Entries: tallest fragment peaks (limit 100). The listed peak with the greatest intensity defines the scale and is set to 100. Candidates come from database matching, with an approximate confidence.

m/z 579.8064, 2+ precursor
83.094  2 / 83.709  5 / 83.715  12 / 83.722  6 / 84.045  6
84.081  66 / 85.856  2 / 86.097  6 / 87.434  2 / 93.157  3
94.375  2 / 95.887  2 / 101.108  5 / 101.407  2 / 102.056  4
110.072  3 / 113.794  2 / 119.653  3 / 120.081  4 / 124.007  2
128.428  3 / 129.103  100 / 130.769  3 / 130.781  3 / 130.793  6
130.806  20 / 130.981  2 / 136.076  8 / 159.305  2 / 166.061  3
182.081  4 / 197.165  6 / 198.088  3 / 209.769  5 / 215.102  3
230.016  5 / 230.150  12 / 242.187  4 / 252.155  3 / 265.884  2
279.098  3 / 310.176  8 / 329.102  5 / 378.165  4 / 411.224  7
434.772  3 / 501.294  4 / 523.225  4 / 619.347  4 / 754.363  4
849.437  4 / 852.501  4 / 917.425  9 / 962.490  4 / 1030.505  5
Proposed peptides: {"KLYDVETKY": "99%"}
PTMs: none
Chemical formula: C54H83N11O17
Theoretical neutral mass: 1157.5968 Da
Protein: SCY1-like protein 2 (SCYL2, Q6P3W7)
Position in protein: 148-156
Neutral mass: 1157.598 Da
Fragment annotation: 84.045: imm. E-H2O, 84.081: imm. K-NH3, 86.097: imm. L/I, 101.108: a1, 102.056: imm. E, 136.076: imm. Y, 182.081: y1, 242.187: b2, 310.176: y2, 411.224: y3, 619.347: b5, 754.363: y6, 849.437: b7, 917.425: y7, 1030.505: y8

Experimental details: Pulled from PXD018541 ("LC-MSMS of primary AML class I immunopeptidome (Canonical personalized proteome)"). Taxon: Homo sapiens. Sample details: material: leukemic blasts; clinical group: acute myeloid leukemia; extract: MHC class I peptides. Protease treatment was omitted before the peptides were measured. MS/MS acquired on Q Exactive HF.